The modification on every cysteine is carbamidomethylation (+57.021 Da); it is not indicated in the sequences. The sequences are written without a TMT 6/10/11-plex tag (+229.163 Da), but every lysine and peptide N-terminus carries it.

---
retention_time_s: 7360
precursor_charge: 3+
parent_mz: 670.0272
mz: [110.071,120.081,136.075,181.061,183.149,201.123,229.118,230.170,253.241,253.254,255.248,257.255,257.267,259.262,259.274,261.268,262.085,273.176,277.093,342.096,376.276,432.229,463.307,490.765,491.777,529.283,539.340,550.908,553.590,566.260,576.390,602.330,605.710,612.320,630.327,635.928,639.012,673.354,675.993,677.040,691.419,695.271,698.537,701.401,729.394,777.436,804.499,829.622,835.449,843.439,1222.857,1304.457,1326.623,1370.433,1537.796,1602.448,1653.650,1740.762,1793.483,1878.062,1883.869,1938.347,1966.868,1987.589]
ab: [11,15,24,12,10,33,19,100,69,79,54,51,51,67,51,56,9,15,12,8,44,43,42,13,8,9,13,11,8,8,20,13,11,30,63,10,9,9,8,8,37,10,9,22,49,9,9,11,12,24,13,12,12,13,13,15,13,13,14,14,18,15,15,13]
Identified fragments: tag ion = 230.170 | b(4) = 630.327 | b(5) = 729.394 | y(1) = 376.276 | b(2) = 432.229 | y(2) = 463.307 | y(4) = 691.419 | b(4)-H2O = 612.320 | b(6) = 843.439 | a(5) = 701.401 | y(3) = 576.390 | a(4) = 602.330 | y(5) = 804.499 | b(3) = 529.283
Suggested sequence: SDPTVNM[Oxidation]VDIDLSK 99%
Mass error: -0.1 ppm; Explained intensity: 33%; Bond coverage: 10 of 13; Precursor neutral mass: 2007.060 Da; Order taken from the database: S1-D2, M7-D9

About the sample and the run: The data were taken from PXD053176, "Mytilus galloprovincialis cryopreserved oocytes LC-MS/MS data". Sample source (organism): Mytilus galloprovincialis. Recorded for this sample: material: oocytes; multiplexed conditions: seawater control, DMSO 1.5 M, ethylene glycol 1.5 M, each cryoprotectant with flash freezing or monitored slow freezing; fraction: 3. Protease: trypsin. Instrument | LTQ Orbitrap Elite.